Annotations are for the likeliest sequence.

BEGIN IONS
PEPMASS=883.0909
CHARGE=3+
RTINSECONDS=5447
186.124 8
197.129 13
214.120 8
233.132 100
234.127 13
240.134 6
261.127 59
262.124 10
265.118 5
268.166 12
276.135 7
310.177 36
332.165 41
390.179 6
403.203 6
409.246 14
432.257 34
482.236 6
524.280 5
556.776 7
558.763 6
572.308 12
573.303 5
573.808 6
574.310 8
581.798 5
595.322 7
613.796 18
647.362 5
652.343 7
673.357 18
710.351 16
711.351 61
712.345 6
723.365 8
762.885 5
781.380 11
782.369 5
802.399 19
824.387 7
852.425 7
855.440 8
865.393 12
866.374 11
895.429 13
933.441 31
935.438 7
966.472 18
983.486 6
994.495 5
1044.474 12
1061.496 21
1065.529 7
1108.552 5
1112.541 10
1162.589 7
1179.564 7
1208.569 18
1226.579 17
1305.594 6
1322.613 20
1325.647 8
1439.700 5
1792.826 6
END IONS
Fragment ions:
mz,ion
310.177,y(2) +YK
409.246,y(3) +V
572.308,y(4) +Y
673.357,y(5) +T
802.399,y(6) +E
933.441,y(7) +M
1061.496,y(8) +Q
1208.569,y(9) +F
1322.613,y(10) +N
1792.826,y(15)
261.127,b(2) +M[Oxidation]L
332.165,b(3) +A
403.203,b(4) +A
855.440,b(8)
1112.541,b(11) +GAE
556.776,b(11)^2
1226.579,b(12) +N
613.796,b(12)^2
1325.647,b(13) +V
1439.700,b(14) +N
1044.474,y(8)-NH3
1305.594,y(10)-NH3
197.129,b(2)-CH4SO
268.166,b(3)-CH4SO
1162.589,b(12)-CH4SO
233.132,a(2)
186.124,NV-CO internal
214.120,NV internal
265.118,TY internal
276.135,FQ internal
390.179,NFQ internal
Rank 1: M[Oxidation]LAATTHLGAENVNFQMETYVYK (99%)
PTMs: oxidation on M1; Molecular formula: C117H179N29O37S2; Precursor error: +1.9 ppm; Explained intensity: 62%; Bonds covered: 15 of 22; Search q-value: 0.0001; Observed mass: 2646.251 Da; Residues the ladder does not order: M1-L2, T5-L8, G9-E11, Y22-K23

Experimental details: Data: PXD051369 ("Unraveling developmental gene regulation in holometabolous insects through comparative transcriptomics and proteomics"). Sample origin: Bombyx mori. Proteolytic enzyme: trypsin. MS/MS on Orbitrap Exploris 480, fragmentation by HCD.